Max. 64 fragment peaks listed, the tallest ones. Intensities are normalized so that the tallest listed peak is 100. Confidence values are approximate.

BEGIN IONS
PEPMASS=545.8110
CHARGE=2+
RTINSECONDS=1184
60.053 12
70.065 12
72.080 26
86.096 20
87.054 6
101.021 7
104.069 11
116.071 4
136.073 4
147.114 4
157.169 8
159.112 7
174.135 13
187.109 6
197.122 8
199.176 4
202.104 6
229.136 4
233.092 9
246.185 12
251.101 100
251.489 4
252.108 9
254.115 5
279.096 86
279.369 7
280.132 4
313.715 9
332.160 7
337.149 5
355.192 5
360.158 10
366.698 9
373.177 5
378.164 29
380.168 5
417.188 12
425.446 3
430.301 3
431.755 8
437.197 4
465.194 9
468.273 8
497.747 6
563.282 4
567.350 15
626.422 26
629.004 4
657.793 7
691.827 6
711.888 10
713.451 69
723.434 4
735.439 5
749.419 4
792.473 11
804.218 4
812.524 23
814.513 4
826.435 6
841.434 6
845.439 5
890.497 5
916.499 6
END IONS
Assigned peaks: 70.065 (immonium P), 72.080 (immonium V), 86.096 (immonium L/I), 136.073 (immonium Y), 147.114 (y1), 159.112 (internal VS-CO), 187.109 (internal VS), 246.185 (y2), 251.101 (a2), 279.096 (b2), 313.715 (y6²⁺), 360.158 (b3-H2O), 378.164 (b3), 430.301 (y4), 465.194 (b4), 626.422 (y6), 713.451 (y7), 812.524 (y8), 845.439 (b8)
Suggested sequence: DYVSPVAIVK - 98%
Modified residues: none | Calculated mass: 1089.6070 Da | Explained intensity: 61% | Cleavages seen: 6 of 9 | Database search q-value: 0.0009 | Residues the ladder does not order: D1-Y2, P5-V6, A7-I8

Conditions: Proteolytic enzyme: trypsin. Fragmentation mode: CID.